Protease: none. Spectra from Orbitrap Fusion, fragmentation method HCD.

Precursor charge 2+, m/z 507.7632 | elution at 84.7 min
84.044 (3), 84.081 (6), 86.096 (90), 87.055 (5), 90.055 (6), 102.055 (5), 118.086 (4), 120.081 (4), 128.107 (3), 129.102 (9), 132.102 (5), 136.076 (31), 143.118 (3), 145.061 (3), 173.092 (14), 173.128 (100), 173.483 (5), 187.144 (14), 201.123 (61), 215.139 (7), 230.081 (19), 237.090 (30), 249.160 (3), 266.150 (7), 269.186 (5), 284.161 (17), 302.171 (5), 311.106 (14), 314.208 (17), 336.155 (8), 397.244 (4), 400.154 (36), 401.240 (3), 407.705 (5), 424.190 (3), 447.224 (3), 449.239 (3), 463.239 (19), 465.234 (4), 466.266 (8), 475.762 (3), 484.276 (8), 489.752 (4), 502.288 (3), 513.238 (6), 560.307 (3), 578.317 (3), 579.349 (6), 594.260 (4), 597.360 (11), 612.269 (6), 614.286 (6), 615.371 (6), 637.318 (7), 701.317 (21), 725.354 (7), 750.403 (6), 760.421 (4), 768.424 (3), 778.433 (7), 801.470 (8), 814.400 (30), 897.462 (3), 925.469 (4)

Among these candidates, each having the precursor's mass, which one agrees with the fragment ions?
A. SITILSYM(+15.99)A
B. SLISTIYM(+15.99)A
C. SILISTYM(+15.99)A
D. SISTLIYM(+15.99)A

The answer is B, SLISTIYM(+15.99)A.

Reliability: 0.99
Annotation:
173.128 a(2)
86.096 L/I immonium
201.123 b(2)
400.154 y(3)
136.076 Y immonium
814.400 y(7)
237.090 y(2)
701.317 y(6)
284.161 int(IST-H2O)
314.208 b(3)
311.106 int(YM(+15.99))
173.092 y(2)-CH4SO
187.144 int(TI-CO)
597.360 b(6)-H2O
484.276 b(5)-H2O
336.155 y(3)-CH4SO
778.433 b(7)
215.139 int(TI)
637.318 y(6)-CH4SO
614.286 y(5)
615.371 b(6)
90.055 y(1)
750.403 y(7)-CH4SO
513.238 y(4)
302.171 int(IST)
925.469 b(8)
760.421 b(7)-H2O
465.234 int(STIY)
401.240 b(4)
424.190 int(IYM(+15.99))
475.762 p-CH4SO++
449.239 y(4)-CH4SO
502.288 b(5)